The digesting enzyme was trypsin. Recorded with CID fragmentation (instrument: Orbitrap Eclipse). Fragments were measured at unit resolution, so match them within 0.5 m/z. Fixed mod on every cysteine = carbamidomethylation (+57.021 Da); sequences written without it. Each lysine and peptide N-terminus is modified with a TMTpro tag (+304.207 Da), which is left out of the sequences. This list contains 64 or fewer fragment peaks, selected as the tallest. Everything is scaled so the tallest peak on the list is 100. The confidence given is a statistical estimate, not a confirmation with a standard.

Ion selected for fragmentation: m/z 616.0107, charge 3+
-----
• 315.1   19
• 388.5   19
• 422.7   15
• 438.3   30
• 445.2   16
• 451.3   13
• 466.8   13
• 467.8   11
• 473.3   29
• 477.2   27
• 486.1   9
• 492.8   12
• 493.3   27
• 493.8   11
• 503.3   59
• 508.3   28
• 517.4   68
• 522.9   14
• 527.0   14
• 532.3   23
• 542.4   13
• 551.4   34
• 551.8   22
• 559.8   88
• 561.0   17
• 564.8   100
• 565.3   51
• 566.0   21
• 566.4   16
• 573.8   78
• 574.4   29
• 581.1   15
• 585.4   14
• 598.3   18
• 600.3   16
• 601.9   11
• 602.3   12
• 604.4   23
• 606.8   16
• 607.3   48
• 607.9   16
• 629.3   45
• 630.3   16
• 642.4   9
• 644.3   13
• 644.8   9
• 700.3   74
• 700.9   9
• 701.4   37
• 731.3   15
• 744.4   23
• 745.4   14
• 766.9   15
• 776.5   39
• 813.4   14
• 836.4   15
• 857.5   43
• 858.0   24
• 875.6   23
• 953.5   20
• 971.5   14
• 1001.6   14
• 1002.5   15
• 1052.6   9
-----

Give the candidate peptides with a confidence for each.
NLPFVGTLAPHVYGG
Posterior probability: 99%

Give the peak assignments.
517.4 is b(7)++, 532.3 is y(5), 564.8 is b(8)-H2O++, 573.8 is b(8)++, 629.3 is y(6), 630.3 is y(6) iso1, 700.3 is y(7), 776.5 is b(4), 813.4 is y(8), 857.5 is b(13)++, 875.6 is b(5), 971.5 is y(10)

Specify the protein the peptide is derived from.
Hypoxanthine phosphoribosyltransferase (KY5_4450, A0A291QD12), residues 172 to 186; number of other genes with the same peptide: 1.

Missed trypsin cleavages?
None present.

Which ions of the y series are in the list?
y5, y6, y7, y8 and y10.

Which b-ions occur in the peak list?
b4, b5, b7, b8 and b13.